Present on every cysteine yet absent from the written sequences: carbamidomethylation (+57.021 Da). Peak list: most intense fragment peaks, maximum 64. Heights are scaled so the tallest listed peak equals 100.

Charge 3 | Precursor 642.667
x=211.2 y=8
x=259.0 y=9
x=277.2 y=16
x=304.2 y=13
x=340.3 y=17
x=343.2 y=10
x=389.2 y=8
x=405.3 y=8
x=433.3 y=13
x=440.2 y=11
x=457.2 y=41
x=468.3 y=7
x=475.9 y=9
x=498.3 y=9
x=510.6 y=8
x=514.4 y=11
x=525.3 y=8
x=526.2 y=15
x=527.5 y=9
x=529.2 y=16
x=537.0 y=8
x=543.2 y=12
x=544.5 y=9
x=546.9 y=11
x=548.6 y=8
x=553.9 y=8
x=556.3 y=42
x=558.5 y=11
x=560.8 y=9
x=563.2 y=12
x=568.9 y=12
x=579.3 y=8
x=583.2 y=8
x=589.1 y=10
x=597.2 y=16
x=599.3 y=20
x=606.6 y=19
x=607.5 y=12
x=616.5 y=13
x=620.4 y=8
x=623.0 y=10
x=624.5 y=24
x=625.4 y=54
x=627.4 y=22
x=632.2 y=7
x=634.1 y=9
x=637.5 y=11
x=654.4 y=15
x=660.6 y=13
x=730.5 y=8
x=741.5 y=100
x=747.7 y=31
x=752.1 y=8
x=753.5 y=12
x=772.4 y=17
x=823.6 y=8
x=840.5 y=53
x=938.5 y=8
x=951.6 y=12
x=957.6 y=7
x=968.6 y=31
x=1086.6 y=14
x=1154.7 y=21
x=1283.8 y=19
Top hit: GVFEPLEWQVNAVNAPR (99%)
Matched intensity: 49%
Cleavages seen: 11 of 16
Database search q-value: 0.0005
Neutral mass: 1924.979 Da
Stretches of unproven order: G1-F3, P5-L6, A15-R17
Assigned peaks:
x=211.2 y=8 (none)
x=259.0 y=9 (none)
x=277.2 y=16 (none)
x=304.2 y=13 (b3+)
x=340.3 y=17 (none)
x=343.2 y=10 (y3+)
x=389.2 y=8 (none)
x=405.3 y=8 (a4+)
x=433.3 y=13 (b4+)
x=440.2 y=11 (none)
x=457.2 y=41 (y4+)
x=468.3 y=7 (none)
x=475.9 y=9 (none)
x=498.3 y=9 (none)
x=510.6 y=8 (none)
x=514.4 y=11 (none)
x=525.3 y=8 (none)
x=526.2 y=15 (none)
x=527.5 y=9 (none)
x=529.2 y=16 (none)
x=537.0 y=8 (none)
x=543.2 y=12 (none)
x=544.5 y=9 (none)
x=546.9 y=11 (none)
x=548.6 y=8 (none)
x=553.9 y=8 (none)
x=556.3 y=42 (y5+)
x=558.5 y=11 (none)
x=560.8 y=9 (none)
x=563.2 y=12 (none)
x=568.9 y=12 (none)
x=579.3 y=8 (none)
x=583.2 y=8 (none)
x=589.1 y=10 (none)
x=597.2 y=16 (none)
x=599.3 y=20 (none)
x=606.6 y=19 (none)
x=607.5 y=12 (none)
x=616.5 y=13 (none)
x=620.4 y=8 (none)
x=623.0 y=10 (none)
x=624.5 y=24 (none)
x=625.4 y=54 (b6-H2O+)
x=627.4 y=22 (y6+)
x=632.2 y=7 (none)
x=634.1 y=9 (none)
x=637.5 y=11 (none)
x=654.4 y=15 (none)
x=660.6 y=13 (none)
x=730.5 y=8 (none)
x=741.5 y=100 (y7+)
x=747.7 y=31 (y13++)
x=752.1 y=8 (none)
x=753.5 y=12 (none)
x=772.4 y=17 (b7+)
x=823.6 y=8 (none)
x=840.5 y=53 (y8+)
x=938.5 y=8 (none)
x=951.6 y=12 (y9-NH3+)
x=957.6 y=7 (none)
x=968.6 y=31 (y9+)
x=1086.6 y=14 (b9+)
x=1154.7 y=21 (y10+)
x=1283.8 y=19 (y11+)

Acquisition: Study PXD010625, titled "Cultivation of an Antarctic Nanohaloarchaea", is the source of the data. The study cultivates the Antarctic nanohaloarchaeon Candidatus Nanohaloarchaeum antarcticus and shows it depends on the haloarchaeal host Halorubrum lacusprofundi. Proteomics of an enrichment co-culture rich in the nanohaloarchaeon assessed its metabolic pathways and the very large SPEARE protein. Protein from one culture was separated by gel electrophoresis into molecular-weight slices, and each slice was analysed. Cell pellet bead-beaten in RIPA buffer; proteins separated on 3-8% Tris-acetate gel, silver-stained, sliced by size range, reduced, alkylated, trypsin-digested in gel; nanoLC-MS/MS on Orbitrap Fusion Lumos. Sample conditions: run type: fraction series; organism: Candidatus Nanohaloarchaeum antarcticus with Halorubrum lacusprofundi (enrichment co-culture); material: cells (whole cell protein extract); extract: SDS-PAGE gel slice, in-gel trypsin digest; fraction: gel slice 175-315 kDa. Proteolysis: trypsin. Instrument of acquisition: Orbitrap Fusion Lumos. Fragments were measured at unit resolution, so match them within 0.5 m/z.